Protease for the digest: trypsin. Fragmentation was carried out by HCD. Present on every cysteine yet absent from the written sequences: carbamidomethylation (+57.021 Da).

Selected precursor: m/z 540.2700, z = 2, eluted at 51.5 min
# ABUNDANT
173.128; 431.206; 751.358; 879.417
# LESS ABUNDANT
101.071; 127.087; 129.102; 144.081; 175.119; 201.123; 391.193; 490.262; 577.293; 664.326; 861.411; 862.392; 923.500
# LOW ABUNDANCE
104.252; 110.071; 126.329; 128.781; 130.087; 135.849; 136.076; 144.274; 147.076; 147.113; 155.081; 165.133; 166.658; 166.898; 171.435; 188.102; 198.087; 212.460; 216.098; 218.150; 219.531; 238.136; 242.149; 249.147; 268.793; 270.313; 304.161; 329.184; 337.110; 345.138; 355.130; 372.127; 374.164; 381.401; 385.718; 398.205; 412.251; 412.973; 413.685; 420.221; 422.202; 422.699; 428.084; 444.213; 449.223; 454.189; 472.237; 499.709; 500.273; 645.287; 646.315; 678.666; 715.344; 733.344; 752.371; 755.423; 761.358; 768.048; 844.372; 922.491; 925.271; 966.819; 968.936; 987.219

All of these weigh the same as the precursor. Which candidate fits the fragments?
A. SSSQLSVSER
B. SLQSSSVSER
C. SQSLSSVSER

B, which is SLQSSSVSER. b and y ions matched to peaks: 5 for A, 10 for B and 7 for C.

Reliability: 0.99
Annotation:
y1+ 175.119
y2+ 304.161
y3+ 391.193
y4+ 490.262
y5+ 577.293
y6+ 664.326
y7+ 751.358
y8+ 879.417
b2+ 201.123
b3+ 329.184
y3-NH3+ 374.164
y6-H2O+ 646.315
y7-H2O+ 733.344
y8-H2O+ 861.411
y8-NH3+ 862.392
y8-H2O++ 431.206
b4-H2O+ 398.205
a2+ 173.128
int. QS-CO 188.102
int. QS-H2O 198.087
int. QS 216.098
int. LQ 242.149
imm Q 101.071